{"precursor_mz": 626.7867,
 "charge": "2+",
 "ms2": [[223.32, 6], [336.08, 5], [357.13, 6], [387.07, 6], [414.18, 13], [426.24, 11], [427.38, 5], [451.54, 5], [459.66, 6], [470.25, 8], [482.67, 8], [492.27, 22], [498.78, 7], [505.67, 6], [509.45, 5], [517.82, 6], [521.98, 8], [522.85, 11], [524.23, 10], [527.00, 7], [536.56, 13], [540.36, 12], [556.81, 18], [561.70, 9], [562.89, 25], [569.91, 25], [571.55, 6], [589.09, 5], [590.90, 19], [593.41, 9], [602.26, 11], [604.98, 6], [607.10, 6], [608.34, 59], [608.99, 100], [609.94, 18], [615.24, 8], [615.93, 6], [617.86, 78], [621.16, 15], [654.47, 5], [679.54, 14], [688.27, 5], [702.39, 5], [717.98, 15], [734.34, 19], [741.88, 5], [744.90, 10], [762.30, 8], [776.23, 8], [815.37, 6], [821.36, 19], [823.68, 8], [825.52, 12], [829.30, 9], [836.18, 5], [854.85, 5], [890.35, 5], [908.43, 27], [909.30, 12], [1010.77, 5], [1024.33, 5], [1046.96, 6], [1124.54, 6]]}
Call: AGDTSSLEESTR
P(correct): 99%
Other contenders: -
Mods: none; Precursor mass error: +0.8 ppm; Bond coverage: 6 of 11; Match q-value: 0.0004; Protein: Uncharacterized protein (KP509_35G031100, A0A8T2QGZ8); Location: 46-57; Taxon: Ceratopteris richardii; Measured neutral mass: 1251.559 Da; Order taken from the database: A1-G2, D3-T4, E9-R12
Peak assignments: 492.27 (y4), 621.16 (y5), 734.34 (y6), 821.36 (y7), 908.43 (y8), 1124.54 (y10), 562.89 (y10²⁺), 414.18 (b5-H2O), 615.24 (b7-NH3), 617.86 (p-H2O²⁺), 909.30 (y8+i)

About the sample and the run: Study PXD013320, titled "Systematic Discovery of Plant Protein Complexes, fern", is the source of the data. This one is from Ceratopteris richardii. Recorded for this sample: run type: fraction series; material: frond extract; extract: native extract, size exclusion chromatography. The peptides result from digestion with trypsin. The mass spectrometer was Orbitrap Fusion. Fragment masses are of low resolution, good to about 0.5 m/z.